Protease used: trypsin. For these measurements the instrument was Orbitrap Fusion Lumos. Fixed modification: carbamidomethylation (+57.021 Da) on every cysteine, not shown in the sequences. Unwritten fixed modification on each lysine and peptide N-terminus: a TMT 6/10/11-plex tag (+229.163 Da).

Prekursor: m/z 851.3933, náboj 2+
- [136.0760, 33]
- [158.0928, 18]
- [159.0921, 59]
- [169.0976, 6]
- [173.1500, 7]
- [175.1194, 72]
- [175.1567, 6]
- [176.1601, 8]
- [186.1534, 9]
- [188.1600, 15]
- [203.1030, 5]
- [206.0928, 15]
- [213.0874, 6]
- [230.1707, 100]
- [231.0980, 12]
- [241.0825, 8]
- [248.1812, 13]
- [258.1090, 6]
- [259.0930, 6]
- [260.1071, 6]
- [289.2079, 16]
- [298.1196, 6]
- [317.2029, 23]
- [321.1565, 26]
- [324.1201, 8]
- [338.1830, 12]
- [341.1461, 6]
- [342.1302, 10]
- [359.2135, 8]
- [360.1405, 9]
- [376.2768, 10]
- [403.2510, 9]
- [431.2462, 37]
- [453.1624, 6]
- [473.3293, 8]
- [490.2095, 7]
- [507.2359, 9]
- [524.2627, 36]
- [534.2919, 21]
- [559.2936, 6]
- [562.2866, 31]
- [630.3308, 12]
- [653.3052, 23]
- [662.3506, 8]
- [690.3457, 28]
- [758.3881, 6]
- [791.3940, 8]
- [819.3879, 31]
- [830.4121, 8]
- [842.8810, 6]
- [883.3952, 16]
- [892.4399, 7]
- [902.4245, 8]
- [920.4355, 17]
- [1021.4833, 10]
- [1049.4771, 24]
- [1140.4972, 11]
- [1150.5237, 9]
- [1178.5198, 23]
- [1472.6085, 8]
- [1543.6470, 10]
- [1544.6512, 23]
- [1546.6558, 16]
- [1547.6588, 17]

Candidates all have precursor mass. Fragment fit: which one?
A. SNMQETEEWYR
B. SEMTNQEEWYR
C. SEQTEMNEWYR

A: SNMQETEEWYR.

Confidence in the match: 99%
Assignments:
136.08	Y immonium
158.09	y1-NH3
159.09	W immonium
175.12	y1
203.10	internal ET-CO
213.09	internal ET-H2O
230.17	whole tag
231.10	internal ET
241.08	internal EE-H2O
258.11	internal QE
259.09	internal EE
260.11	internal MQ
289.21	a1
317.20	b1
321.16	y2-NH3
338.18	y2
342.13	internal ETE-H2O
360.14	internal ETE
403.25	a2
431.25	b2
507.24	y3-NH3
524.26	y3
534.29	a3
562.29	b3
653.31	y4
662.35	a4
690.35	b4
791.39	a5
819.39	b5
842.88	prec-NH3++
883.40	y6
892.44	a6
902.42	b6-H2O
920.44	b6
1021.48	a7
1049.48	b7
1140.50	y8
1150.52	a8
1178.52	b8